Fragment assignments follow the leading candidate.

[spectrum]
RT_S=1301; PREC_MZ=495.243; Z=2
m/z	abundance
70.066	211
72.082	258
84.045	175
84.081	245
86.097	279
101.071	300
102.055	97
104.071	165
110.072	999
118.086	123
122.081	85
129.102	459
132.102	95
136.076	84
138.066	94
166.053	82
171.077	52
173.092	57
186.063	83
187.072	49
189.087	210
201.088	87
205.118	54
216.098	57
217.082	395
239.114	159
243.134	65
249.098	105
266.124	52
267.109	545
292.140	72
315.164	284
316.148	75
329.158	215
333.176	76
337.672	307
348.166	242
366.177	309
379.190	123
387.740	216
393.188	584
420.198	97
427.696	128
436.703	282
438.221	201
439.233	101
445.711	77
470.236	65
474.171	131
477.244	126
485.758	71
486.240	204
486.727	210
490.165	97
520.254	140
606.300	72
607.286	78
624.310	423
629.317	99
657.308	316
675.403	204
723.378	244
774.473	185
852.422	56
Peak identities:
118.086 → y1
205.118 → y2
333.176 → y3
470.236 → y4
624.310 → y6
723.378 → y7
852.422 → y8
267.109 → b2
366.177 → b3
520.254 → b5
657.308 → b6
329.158 → b6^2
393.188 → b7^2
436.703 → b8^2
315.164 → y3-H2O
316.148 → y3-NH3
606.300 → y6-H2O
607.286 → y6-NH3
249.098 → b2-H2O
348.166 → b3-H2O
427.696 → b8-H2O^2
239.114 → a2
629.317 → a6
486.240 → precursor-H2O^2
486.727 → precursor-NH3^2
216.098 → internal QS
266.124 → internal HQ
292.140 → internal PGH
420.198 → internal PGHQ
70.066 → imm P
72.082 → imm V
84.045 → imm E-H2O
101.071 → imm Q
102.055 → imm E
110.072 → imm H
Candidate peptides:
- HEVPGHQSV (0.99)
Mods: none
Calculated monoisotopic mass: 988.4726 Da
Intensity explained: 63%
Cleavages seen: 7 of 8
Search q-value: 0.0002
Protein: Cleavage and polyadenylation specificity factor subunit 2 (CPSF2, Q9P2I0)
Location: 706-714
Order not fixed by the main ion series: P4-G5

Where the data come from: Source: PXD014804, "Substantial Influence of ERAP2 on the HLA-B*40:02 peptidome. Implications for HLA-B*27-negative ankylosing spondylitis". Taxon: Homo sapiens. Sample details: strain: HMy2.C1R transfected with HLA-B*40:02; material: B lymphoblastoid cells; extract: HLA class I-bound peptides (W6/32 immunoaffinity, acid elution). The peptides under study were measured in the absence of a protease digestion step. Peptides were fragmented with HCD and the spectra were recorded on Q Exactive.